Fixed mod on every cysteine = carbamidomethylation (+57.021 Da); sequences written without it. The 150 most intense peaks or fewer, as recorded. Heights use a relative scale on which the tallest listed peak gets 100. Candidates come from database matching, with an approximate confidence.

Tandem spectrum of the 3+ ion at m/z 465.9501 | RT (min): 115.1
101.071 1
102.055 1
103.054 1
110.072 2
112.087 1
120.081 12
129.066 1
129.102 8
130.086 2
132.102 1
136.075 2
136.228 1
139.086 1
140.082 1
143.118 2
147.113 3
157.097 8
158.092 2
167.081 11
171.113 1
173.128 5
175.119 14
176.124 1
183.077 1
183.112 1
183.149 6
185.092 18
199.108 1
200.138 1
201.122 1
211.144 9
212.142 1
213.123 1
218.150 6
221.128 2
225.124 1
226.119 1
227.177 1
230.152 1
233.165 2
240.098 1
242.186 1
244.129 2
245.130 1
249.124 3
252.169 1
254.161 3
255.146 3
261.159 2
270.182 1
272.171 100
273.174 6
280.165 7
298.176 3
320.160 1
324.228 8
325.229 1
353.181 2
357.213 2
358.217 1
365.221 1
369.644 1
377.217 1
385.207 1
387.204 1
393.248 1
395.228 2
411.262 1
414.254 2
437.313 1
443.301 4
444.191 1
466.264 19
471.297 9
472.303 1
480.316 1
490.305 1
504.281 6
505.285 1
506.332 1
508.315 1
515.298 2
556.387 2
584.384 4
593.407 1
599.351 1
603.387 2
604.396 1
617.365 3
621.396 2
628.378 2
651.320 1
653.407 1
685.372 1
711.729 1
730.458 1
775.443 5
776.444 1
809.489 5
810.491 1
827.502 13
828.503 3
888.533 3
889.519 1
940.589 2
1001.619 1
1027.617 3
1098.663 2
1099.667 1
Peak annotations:
175.119	y1 +R
272.171	y2 +P
515.298	y4 +KD
628.378	y5 +I
775.443	y6 +F
888.533	y7 +L
1001.619	y8 +L
1098.663	y9 +P
185.092	b2 +PS
298.176	b3 +I
395.228	b4 +P
508.315	b5 +L
621.396	b6 +L
158.092	y1-NH3
254.161	y2-H2O
255.146	y2-NH3
167.081	b2-H2O
280.165	b3-H2O
377.217	b4-H2O
490.305	b5-H2O
603.387	b6-H2O
157.097	a2
270.182	a3
480.316	a5
173.128	internal-SI-CO
183.112	internal-SI-H2O
183.149	internal-IP-CO
201.122	internal-SI
211.144	internal-IP
227.177	internal-LL
233.165	internal-LF-CO
242.186	internal-IK
244.129	internal-KD
261.159	internal-LF
324.228	internal-IPL
357.213	internal-IKD
411.262	internal-SIPL
437.313	internal-IPLL
471.297	internal-PLLF
504.281	internal-FIKD
584.384	internal-PLLFI
112.087	imm R-NH3
120.081	imm F
176.124	y1 isotope
245.130	internal-KD isotope
273.174	y2 isotope
325.229	internal-IPL isotope
358.217	internal-IKD isotope
472.303	internal-PLLF isotope
505.285	internal-FIKD isotope
604.396	b6-H2O isotope
776.444	y6 isotope
1099.667	y9 isotope
Peptide: PSIPLLFIKDPR, probability 99%
Modified residues: none; Theoretical neutral mass: 1394.8286 Da; Precursor error: -0.1 ppm; Backbone bonds with an ion: 9 of 11; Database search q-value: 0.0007; Protein: Dimethylaniline monooxygenase [N-oxide-forming] 4 (Fmo4, Q8VHG0); Residues: 444-455; Measured neutral mass: 1394.828 Da

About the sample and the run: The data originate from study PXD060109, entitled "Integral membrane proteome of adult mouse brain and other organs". This sample is of Mus musculus origin. The sample: genotype: wild type; material: kidney; extract: integral membrane fraction (carbonate-extracted); time: adult. Proteolysis: trypsin.